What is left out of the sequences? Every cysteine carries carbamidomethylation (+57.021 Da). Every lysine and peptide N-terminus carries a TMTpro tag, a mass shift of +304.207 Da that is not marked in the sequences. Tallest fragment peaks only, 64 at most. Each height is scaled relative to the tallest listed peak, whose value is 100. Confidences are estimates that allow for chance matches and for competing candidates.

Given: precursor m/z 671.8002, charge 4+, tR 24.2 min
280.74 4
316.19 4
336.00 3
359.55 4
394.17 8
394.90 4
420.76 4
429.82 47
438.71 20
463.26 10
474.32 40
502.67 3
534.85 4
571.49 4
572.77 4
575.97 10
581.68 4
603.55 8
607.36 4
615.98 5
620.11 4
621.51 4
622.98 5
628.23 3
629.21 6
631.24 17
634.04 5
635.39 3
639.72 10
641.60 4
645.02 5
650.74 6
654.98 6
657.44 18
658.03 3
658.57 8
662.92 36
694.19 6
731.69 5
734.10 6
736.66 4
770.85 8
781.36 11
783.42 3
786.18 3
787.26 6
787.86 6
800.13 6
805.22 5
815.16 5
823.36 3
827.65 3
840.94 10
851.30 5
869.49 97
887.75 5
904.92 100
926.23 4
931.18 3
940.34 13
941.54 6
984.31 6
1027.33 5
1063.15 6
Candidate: SAPASSAAGDQHSQGSCSSDSTER (confidence 99%)
Modified residues: only the fixed ones | Calculated monoisotopic mass: 2683.1701 Da | Error: +0.6 ppm | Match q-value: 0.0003 | Protein's organism: Mus musculus | Precursor neutral mass: 2683.172 Da
Marked peaks:
694.19: y6
781.36: y7
783.42: y14^2+
840.94: y15^2+
869.49: y16^2+
904.92: y17^2+
940.34: y18^2+
1027.33: y20^2+
463.26: b2
631.24: b4
438.71: b7^2+

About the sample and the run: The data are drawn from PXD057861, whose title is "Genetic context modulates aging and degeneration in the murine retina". Sampled organism(s): Mus musculus. Sample details: material: retina; mixed conditions: nine mouse strains at 4, 12 and 18 months, both sexes, plus pooled carrier channel. Digested with trypsin. Acquired on Orbitrap Eclipse with CID. Low-resolution MS/MS; allow 0.5 m/z on fragment masses.